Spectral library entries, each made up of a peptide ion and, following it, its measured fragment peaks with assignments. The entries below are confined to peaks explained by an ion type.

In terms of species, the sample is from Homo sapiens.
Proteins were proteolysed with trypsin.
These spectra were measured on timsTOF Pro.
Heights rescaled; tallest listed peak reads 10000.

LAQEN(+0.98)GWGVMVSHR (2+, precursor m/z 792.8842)
225.096[794] = int SH, 258.109[915] = int QE, 312.184[978] = y2, 313.191[2610] = b3
399.214[6856] = y3, 430.159[483] = int QEN(+0.98)G, 442.233[1260] = b4, 486.247[525] = y8(2+)
498.277[2090] = y4, 514.757[990] = y9(2+), 539.249[755] = b5-H2O, 557.261[1835] = b5
572.272[1835] = y10(2+), 597.250[608] = b6-NH3, 612.297[747] = y5-NH3, 614.280[1616] = b6
629.321[10000] = y5, 636.795[1318] = y11(2+), 637.291[1569] = y11(2+) iso1, 691.819[3278] = y12-H2O(2+)
700.820[3139] = y12(2+), 728.393[1553] = y6, 736.341[1376] = y13(2+), 783.876[1993] = precursor-H2O(2+)
785.409[8070] = y7, 800.360[462] = b7, 956.437[500] = b9, 971.481[1545] = y8
1028.511[4134] = y9, 1143.533[6724] = y10, 1254.560[462] = y11-H2O, 1272.578[4571] = y11
Probability correct: 99%